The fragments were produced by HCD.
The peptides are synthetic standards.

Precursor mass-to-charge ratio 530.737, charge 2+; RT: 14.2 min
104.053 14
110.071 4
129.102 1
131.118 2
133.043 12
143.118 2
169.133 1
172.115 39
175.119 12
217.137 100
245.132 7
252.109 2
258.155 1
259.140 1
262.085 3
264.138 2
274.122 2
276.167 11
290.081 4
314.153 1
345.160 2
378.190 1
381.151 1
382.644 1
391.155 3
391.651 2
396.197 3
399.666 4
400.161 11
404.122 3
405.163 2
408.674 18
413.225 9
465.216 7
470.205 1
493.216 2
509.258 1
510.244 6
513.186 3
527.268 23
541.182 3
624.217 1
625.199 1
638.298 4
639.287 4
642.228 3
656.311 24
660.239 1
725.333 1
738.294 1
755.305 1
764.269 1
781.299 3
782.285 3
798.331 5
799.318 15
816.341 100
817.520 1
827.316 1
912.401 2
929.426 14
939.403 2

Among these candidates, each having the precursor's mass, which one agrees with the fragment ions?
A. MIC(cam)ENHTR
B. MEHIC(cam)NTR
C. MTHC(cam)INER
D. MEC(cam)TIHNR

MIC(cam)ENHTR, labeled A. The b and y ion matches total 12 for A, 4 for B, 3 for C and 3 for D.

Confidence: 0.99
Peak annotations:
  217.137 a_2
  816.341 y_6
  656.311 y_5
  527.268 y_4
  408.674 y_6++
  799.318 y_6-NH3
  104.053 imm(M)
  929.426 y_7
  133.043 imm(C(cam))
  175.119 y_1
  276.167 y_2
  400.161 y_6-NH3++
  413.225 y_3
  245.132 b_2
  465.216 y_7++
  510.244 y_4-NH3
  798.331 y_6-H2O
  399.666 y_6-H2O++
  639.287 y_5-NH3
  290.081 int(C(cam)E)
  638.298 y_5-H2O
  110.071 imm(H)
  262.085 int(C(cam)E-CO)
  396.197 y_3-NH3
  404.122 int(C(cam)EN)
  541.182 int(C(cam)ENH)
  405.163 b_3
  912.401 y_7-NH3
  252.109 int(NH)
  274.122 int(IC(cam))
  264.138 y_4++
  258.155 y_2-H2O
  509.258 y_4-H2O
  381.151 int(ENH)
  259.140 y_2-NH3